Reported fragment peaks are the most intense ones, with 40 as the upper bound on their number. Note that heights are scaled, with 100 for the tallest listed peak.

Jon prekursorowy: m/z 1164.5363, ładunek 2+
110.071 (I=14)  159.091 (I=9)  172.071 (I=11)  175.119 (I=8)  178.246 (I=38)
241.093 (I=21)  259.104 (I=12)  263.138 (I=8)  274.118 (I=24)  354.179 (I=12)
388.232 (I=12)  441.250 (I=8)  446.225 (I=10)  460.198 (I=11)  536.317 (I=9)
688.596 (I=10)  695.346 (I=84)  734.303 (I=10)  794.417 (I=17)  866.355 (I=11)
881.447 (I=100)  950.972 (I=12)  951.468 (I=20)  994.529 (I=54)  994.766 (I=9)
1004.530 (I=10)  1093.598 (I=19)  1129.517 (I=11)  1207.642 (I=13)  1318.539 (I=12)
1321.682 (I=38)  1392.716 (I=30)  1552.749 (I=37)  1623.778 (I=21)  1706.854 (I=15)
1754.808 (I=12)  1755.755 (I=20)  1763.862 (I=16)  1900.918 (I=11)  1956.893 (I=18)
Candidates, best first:
1. NGSISDMAC[+57.0215]ANNVISVGSYNVR, probability 99%
Molecular formula: C94H154N30O35S2
Calculated mass: 2327.0634 Da
Share of listed intensity explained: 62%
Neutral mass: 2327.058 Da
Peak identities:
172.071: b2+
175.119: y1+
241.093: b3-H2O+
259.104: b3+
354.179: b4-H2O+
388.232: y3+
695.346: y6+
794.417: y7+
881.447: y8+
994.529: y9+
1093.598: y10+
1207.642: y11+
1321.682: y12+
1392.716: y13+
1552.749: y14+
1623.778: y15+
1956.893: y18+

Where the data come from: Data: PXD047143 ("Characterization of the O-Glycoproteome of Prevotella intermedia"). The sample material stems from Prevotella intermedia ATCC 25611 = DSM 20706. Proteins were cut into peptides with trypsin. Run on Orbitrap Fusion Lumos.